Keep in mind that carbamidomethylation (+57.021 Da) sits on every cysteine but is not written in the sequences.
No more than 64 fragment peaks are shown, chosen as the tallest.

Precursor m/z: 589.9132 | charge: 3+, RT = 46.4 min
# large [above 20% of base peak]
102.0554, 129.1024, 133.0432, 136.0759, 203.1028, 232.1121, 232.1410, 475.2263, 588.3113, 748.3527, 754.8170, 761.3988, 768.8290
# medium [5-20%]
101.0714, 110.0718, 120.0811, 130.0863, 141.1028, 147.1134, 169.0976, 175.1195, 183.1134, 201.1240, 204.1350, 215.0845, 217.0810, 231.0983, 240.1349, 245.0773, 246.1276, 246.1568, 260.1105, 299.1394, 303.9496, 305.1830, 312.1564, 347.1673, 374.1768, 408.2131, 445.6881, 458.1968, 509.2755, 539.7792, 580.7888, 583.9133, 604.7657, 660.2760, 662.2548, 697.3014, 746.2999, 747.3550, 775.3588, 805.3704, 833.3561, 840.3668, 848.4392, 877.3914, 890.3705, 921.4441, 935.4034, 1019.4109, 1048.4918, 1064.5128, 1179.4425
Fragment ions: 232.1121 a2, 754.8170 y13^2, 133.0432 a1, 129.1024 y1-18, 102.0554 Imm-E, 935.4034 y8, 660.2760 y11-17^2, 697.3014 y12^2, 110.0718 Imm-H, 147.1134 y1, 204.1350 y2, 101.0714 Imm-Q, 260.1105 b2, 120.0811 Imm-F, 305.1830 y3, 604.7657 y10^2, 509.2755 y5, 746.2999 y13-17^2, 130.0863 y1-17, 583.9133 prec-18^3, 1048.4918 y9
Match: CVN[Deamidated]GQCICHEGFTGK
Estimated probability: 98%
Calculated monoisotopic mass: 1766.7175 Da
Backbone bonds with an ion: 9 of 14
From protein: Tenascin (Tnc, Q80YX1)
Position in protein: 542-556
Neutral mass: 1766.718 Da
Order not fixed by the main ion series: C1-V2, G4-Q5, C8-E10, G11-F12

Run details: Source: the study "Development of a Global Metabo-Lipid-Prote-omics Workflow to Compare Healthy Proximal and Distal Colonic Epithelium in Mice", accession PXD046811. The sample was prepared from Mus musculus. Experimental condition: genotype: wild type; health: healthy. The digestion used trypsin. MS2 spectra: HCD, acquired on Q Exactive HF-X.